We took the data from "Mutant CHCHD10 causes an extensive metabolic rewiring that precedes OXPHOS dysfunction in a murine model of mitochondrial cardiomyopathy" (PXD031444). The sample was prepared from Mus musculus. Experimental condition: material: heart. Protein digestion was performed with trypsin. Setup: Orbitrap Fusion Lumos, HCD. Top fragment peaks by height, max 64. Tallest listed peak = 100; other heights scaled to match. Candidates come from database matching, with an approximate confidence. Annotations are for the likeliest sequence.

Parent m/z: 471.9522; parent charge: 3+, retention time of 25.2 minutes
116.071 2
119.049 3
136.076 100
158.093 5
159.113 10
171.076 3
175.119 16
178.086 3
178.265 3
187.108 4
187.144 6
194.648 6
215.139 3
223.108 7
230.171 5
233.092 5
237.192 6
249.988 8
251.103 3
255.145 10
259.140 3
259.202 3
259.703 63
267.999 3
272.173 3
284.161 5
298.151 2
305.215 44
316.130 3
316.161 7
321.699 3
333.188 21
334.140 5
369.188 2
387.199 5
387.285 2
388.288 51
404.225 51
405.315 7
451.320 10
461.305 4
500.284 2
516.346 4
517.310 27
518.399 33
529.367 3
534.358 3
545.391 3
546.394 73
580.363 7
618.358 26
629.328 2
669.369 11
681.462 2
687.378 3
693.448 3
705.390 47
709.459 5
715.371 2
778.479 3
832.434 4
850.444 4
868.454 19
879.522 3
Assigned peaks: 175.12 [y1+ +R] | 333.19 [y3+ +GT] | 404.23 [y4+ +A] | 517.31 [y5+ +L] | 618.36 [y6+ +T] | 705.39 [y7+ +S] | 868.45 [y8+ +Y] | 546.39 [b2+ +K(tmtpro)I] | 709.46 [b3+ +Y] | 158.09 [y1-NH3+] | 259.14 [y2-NH3+] | 316.16 [y3-NH3+] | 387.20 [y4-NH3+] | 500.28 [y5-NH3+] | 687.38 [y7-H2O+] | 850.44 [y8-H2O+] | 529.37 [b2-NH3+] | 778.48 [b4-H2O+] | 879.52 [b5-H2O+] | 405.32 [a1+] | 518.40 [a2+] | 681.46 [a3+] | 187.14 [int TL-CO] | 215.14 [int TL] | 223.11 [int YS-CO] | 233.09 [int YS-H2O] | 251.10 [int YS] | 136.08 [imm Y] | 305.22 [cleaved tag]
Peptide call: K(tmtpro)IYSTLAGTR (tentative); else (tmtpro)-KIYSTLAGTR (tentative)
Observed mass: 1412.835 Da